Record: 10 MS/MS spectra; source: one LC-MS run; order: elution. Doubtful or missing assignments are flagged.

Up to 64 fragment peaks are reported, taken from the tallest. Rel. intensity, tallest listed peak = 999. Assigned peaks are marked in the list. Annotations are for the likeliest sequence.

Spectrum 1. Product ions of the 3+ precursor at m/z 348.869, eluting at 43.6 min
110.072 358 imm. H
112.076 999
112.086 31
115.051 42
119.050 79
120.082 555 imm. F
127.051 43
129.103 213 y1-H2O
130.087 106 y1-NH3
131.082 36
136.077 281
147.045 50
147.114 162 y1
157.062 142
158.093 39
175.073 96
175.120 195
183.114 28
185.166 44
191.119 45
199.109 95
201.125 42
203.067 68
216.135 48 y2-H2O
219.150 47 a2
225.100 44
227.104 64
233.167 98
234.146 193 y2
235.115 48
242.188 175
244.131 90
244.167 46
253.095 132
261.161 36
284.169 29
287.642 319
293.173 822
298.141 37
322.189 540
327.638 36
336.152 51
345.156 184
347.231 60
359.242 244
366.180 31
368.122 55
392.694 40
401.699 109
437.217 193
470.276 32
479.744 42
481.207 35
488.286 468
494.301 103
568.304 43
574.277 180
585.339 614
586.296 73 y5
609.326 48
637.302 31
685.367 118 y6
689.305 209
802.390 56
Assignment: VFLVGH[Carbamidomethyl]TSK
Estimated probability: 0.50
Competing matches: other - 0.50

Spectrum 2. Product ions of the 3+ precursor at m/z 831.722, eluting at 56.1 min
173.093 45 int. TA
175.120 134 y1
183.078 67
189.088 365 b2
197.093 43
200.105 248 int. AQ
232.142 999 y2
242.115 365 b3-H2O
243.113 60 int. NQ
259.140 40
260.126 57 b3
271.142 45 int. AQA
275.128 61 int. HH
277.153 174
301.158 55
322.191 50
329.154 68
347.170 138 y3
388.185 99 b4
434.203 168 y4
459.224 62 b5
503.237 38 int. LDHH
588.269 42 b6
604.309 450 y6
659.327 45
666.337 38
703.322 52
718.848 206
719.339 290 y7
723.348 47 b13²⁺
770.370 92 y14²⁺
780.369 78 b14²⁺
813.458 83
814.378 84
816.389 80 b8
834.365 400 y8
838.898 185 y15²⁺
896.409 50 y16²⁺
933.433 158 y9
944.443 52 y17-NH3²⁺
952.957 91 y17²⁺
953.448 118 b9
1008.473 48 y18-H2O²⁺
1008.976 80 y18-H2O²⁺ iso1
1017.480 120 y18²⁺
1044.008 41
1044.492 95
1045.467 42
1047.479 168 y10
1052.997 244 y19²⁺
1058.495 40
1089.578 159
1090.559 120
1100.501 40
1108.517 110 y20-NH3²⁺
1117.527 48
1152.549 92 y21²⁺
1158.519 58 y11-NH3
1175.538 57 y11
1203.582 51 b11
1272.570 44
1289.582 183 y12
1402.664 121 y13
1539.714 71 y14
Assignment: STAQAELDHHLNQNVDDGISN[Deamidated]GR isolated at M+1
Estimated probability: 0.90
Share of listed intensity explained: 80%

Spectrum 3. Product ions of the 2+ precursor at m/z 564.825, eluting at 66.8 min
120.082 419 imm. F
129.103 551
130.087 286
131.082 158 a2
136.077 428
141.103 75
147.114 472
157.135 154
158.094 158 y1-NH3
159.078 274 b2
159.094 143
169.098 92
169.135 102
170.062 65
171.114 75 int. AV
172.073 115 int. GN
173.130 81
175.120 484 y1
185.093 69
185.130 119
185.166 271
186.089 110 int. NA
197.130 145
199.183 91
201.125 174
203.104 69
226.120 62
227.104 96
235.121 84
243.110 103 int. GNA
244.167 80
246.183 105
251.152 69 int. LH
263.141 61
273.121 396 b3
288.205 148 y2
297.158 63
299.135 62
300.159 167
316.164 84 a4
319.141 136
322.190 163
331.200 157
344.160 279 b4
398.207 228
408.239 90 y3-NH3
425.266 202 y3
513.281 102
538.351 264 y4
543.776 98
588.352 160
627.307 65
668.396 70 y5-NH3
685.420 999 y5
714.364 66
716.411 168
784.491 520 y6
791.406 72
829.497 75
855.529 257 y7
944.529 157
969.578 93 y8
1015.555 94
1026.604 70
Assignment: TGNAVFLHIR isolated at M+1
Estimated probability: 0.99
Share of listed intensity explained: 47%
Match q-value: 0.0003

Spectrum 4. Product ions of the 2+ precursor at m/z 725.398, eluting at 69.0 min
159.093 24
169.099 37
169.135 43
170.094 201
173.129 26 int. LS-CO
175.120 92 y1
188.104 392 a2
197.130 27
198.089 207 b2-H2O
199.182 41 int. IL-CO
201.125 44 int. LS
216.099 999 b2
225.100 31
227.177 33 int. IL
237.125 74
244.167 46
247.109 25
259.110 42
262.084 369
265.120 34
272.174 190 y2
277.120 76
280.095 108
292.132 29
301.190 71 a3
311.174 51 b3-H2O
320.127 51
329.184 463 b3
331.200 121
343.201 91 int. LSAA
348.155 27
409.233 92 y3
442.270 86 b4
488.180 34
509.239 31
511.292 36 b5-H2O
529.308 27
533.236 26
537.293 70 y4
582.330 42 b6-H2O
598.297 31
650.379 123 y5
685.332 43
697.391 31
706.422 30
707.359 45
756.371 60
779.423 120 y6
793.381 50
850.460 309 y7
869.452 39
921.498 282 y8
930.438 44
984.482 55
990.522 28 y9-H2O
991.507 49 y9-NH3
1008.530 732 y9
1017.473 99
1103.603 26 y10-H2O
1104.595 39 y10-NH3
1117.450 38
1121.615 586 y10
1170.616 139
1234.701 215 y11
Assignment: [Carbamidomethyl]-SAILSAAELQHPR
Estimated probability: 0.65
Competing matches: other - 0.35

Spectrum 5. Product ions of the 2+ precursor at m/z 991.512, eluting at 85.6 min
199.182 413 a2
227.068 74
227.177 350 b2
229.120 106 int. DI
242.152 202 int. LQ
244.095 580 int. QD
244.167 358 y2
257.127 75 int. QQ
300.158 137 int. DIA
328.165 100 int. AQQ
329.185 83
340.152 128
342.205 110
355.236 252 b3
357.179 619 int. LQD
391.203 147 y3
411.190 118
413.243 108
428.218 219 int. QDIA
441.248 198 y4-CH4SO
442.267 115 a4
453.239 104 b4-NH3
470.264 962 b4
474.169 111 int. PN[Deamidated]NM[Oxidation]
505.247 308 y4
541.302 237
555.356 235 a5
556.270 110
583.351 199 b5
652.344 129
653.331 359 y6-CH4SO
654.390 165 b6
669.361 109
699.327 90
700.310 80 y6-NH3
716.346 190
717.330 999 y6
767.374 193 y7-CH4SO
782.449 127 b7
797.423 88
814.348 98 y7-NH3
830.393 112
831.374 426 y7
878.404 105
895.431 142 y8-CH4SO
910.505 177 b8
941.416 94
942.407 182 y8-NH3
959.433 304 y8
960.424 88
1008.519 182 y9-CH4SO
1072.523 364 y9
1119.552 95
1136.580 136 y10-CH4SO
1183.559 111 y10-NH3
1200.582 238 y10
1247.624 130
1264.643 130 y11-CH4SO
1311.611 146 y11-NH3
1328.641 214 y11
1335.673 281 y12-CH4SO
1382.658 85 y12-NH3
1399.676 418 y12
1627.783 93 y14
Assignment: ILQDIAQQLQNPN[Deamidated]NM[Oxidation]PK
Estimated probability: 0.85
Competing matches: ILQDIAQQLQNPNN[Deamidated]M[Oxidation]PK - 0.10
Share of listed intensity explained: 84%
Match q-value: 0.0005

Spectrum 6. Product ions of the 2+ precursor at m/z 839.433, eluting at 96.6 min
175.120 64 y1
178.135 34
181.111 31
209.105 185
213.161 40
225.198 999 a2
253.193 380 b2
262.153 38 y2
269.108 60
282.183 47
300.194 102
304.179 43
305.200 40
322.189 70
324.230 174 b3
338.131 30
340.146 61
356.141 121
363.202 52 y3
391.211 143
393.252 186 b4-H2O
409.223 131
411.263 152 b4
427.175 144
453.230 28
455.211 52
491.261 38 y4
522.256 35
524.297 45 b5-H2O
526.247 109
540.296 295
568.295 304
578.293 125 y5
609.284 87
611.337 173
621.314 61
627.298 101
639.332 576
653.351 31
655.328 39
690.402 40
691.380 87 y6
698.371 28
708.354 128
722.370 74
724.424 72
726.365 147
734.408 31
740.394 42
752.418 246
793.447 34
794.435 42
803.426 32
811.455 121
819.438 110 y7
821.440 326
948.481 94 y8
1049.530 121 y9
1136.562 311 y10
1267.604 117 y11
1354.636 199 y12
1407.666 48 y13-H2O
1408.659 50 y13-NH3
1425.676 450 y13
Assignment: [Delta:H(2)C(2)]-LIASMSTEQLSQTSR
Estimated probability: 0.75
Competing matches: other - 0.25

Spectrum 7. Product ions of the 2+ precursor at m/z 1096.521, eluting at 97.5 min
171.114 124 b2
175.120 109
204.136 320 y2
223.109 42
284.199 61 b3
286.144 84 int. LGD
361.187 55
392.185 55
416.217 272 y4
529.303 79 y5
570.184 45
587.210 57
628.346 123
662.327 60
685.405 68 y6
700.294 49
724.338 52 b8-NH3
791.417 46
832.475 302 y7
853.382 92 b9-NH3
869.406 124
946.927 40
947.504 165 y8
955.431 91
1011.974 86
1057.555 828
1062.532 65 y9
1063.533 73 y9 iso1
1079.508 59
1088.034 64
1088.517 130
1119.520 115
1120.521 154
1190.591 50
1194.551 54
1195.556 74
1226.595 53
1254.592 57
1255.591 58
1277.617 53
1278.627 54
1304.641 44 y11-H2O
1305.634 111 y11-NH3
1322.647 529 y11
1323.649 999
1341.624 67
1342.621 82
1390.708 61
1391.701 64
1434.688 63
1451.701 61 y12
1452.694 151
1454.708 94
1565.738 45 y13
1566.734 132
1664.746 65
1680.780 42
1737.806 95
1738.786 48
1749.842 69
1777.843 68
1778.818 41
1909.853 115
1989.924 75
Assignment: GLLGDGNNEPYDDFRLPN[Deamidated]GK
Estimated probability: 0.95
Share of listed intensity explained: 33%
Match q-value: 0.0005

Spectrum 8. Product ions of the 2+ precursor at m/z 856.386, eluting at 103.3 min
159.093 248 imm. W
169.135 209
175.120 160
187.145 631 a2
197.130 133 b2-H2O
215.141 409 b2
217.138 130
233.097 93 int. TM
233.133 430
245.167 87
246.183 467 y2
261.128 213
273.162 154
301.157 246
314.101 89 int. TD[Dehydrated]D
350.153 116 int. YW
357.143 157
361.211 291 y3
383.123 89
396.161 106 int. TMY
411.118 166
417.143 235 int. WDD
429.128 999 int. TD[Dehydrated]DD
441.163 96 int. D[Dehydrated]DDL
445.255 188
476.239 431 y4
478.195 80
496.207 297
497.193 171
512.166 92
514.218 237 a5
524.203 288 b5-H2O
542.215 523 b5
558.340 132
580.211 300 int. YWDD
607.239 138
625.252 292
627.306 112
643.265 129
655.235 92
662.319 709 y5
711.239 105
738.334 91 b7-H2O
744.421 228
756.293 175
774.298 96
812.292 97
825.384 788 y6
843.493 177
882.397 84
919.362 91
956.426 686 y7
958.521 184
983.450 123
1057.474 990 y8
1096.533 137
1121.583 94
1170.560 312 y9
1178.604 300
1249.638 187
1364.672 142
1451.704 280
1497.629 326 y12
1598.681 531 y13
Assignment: ITD[Dehydrated]DDLTMYWDDVK
Estimated probability: 0.30
Competing matches: ITDD[Dehydrated]DLTMYWDDVK - 0.30; ITDDD[Dehydrated]LTMYWDDVK - 0.30

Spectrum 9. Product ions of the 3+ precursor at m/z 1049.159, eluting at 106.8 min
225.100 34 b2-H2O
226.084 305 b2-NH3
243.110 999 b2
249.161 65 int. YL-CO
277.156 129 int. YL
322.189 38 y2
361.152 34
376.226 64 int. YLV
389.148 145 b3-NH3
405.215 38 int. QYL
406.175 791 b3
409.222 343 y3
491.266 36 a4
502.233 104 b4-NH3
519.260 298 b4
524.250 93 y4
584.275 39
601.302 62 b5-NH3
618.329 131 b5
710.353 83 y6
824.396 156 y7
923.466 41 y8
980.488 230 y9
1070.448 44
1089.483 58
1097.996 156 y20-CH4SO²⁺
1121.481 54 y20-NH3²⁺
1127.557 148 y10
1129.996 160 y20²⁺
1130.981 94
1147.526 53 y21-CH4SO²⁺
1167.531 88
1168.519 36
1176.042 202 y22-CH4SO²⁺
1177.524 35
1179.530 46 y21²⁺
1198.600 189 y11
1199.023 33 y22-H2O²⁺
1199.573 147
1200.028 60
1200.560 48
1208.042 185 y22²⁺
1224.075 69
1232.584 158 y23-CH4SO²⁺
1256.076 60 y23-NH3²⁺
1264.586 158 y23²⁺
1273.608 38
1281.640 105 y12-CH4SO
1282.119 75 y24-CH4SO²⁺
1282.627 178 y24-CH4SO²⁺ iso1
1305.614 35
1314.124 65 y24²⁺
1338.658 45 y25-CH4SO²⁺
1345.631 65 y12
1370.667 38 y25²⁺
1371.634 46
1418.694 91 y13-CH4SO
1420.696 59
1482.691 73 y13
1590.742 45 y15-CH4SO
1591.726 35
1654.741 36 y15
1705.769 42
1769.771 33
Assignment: NQYLVLGVGTNW[Dioxidation]NGDHM[Oxidation]AFGVNSVDSFR
Estimated probability: 0.80
Competing matches: other - 0.20

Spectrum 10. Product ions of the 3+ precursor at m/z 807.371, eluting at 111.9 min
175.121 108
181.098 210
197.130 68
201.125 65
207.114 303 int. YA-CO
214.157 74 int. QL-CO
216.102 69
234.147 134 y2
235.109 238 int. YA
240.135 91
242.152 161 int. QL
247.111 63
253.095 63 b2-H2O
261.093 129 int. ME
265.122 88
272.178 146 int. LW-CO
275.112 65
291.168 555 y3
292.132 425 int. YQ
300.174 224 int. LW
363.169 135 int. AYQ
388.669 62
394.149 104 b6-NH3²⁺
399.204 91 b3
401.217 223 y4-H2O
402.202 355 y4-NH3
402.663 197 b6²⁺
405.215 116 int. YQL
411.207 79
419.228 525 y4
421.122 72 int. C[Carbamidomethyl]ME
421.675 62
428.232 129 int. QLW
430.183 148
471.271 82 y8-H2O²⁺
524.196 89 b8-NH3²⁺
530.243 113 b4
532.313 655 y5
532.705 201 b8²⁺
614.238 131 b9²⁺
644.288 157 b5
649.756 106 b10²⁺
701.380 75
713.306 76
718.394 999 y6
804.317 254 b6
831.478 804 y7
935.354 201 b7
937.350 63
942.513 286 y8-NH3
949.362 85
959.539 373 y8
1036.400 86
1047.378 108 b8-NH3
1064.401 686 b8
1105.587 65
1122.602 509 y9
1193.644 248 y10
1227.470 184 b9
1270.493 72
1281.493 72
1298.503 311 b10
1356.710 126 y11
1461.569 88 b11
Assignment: [Acetyl]-NNKMNC[Carbamidomethyl]MEYAYQLWLQGSK
Estimated probability: 0.40
Competing matches: other - 0.60

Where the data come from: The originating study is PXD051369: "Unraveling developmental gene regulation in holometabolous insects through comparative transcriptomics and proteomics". Sample: Bombyx mori. Experimental condition: material: whole animal; time: egg, freshly laid (white); stage: egg. Protein digestion was performed with trypsin. Note that the data were acquired on Orbitrap Exploris 480 with HCD fragmentation.